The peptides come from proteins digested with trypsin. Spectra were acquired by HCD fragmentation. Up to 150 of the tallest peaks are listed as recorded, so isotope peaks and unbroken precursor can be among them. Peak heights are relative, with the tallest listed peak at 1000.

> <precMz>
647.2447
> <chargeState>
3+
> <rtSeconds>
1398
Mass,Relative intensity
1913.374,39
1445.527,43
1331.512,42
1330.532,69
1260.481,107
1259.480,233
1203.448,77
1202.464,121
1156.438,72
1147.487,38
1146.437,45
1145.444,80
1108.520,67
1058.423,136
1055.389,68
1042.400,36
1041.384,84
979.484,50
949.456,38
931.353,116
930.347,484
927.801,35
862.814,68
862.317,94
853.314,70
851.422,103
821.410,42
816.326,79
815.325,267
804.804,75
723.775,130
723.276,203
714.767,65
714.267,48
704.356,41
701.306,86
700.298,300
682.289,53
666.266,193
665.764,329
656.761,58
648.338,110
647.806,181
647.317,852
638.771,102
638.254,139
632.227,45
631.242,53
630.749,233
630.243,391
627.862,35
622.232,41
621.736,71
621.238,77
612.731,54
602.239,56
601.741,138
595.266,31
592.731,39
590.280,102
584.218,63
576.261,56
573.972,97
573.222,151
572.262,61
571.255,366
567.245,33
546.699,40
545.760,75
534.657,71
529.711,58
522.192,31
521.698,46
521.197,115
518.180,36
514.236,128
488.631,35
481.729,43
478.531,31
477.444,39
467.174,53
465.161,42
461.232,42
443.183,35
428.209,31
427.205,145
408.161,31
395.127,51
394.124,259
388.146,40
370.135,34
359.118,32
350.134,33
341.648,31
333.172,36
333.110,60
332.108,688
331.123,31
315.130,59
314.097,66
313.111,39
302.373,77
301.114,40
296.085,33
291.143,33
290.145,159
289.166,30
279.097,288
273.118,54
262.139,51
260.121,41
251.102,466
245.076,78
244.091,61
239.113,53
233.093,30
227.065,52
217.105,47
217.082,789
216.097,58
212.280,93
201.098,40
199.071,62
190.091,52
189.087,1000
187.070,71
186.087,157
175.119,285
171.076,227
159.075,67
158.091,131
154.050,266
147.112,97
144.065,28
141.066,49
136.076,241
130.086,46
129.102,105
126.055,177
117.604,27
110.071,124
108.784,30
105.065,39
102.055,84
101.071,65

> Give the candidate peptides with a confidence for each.
SEDYDAGGSQDDEGSHDR
Conf.: 99%

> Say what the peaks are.
y1+ 175.119
y2+ 290.145
y3+ 427.205
y4+ 514.236
y5+ 571.255
y6+ 700.298
y7+ 815.325
y7++ 408.161
y8+ 930.347
y9+ 1058.423
y9++ 529.711
y10+ 1145.444
y10++ 573.222
y11+ 1202.464
y11++ 601.741
y12+ 1259.480
y12++ 630.243
y13+ 1330.532
y13++ 665.764
y14+ 1445.527
y14++ 723.276
y15++ 804.804
y16++ 862.317
b2+ 217.082
b3+ 332.108
y1-NH3+ 158.091
y2-NH3+ 273.118
y6-H2O+ 682.289
y6-H2O++ 341.648
y9-NH3+ 1041.384
y9-NH3++ 521.197
y11-H2O++ 592.731
y12-H2O++ 621.238
y13-H2O++ 656.761
y14-H2O++ 714.267
y14-NH3++ 714.767
y16-H2O++ 853.314
b2-H2O+ 199.071
b3-H2O+ 314.097
a2+ 189.087
int(DA-CO) 159.075
int(DA) 187.070
int(SQ) 216.097
int(ED-H2O) 227.065
int(QD) 244.091
int(ED) 245.076
int(DY-CO) 251.102
int(DY) 279.097
int(DAGG) 301.114
int(SQD-H2O) 313.111
int(SQD) 331.123
int(YDA) 350.134
int(QDD) 359.118
int(GSQD) 388.146
int(DYD) 394.124
int(DYDA) 465.161
imm Q 101.071
imm E 102.055
imm H 110.071
imm Y 136.076
a2+ isotope 190.091
y2+ isotope 291.143
b3+ isotope 333.110
int(DYD) isotope 395.127
y3+ isotope 428.209
y9-NH3++ isotope 521.698
y9-NH3++ 2nd isotope 522.192
y5+ isotope 572.262
y11++ isotope 602.239
y12-H2O++ isotope 621.736
y12-H2O++ 2nd isotope 622.232
y12++ isotope 630.749
y12++ 2nd isotope 631.242
y13++ isotope 666.266
y6+ isotope 701.306
y14++ isotope 723.775
y7+ isotope 816.326
y16++ isotope 862.814
y8+ isotope 931.353
y9-NH3+ isotope 1042.400
y10+ isotope 1146.437
y11+ isotope 1203.448
y12+ isotope 1260.481
Likely interfering peptide: NAEQFKDQADK (2+), giving y1+ 147.112, b2+ 186.087, y2+ 262.139, b3+ 315.130, y3+ 333.172, b4+ 443.183, y4+ 461.232, y5+ 576.261, y6+ 704.356, y7+ 851.422, y8+ 979.484, y9+ 1108.520, b10+ 1147.487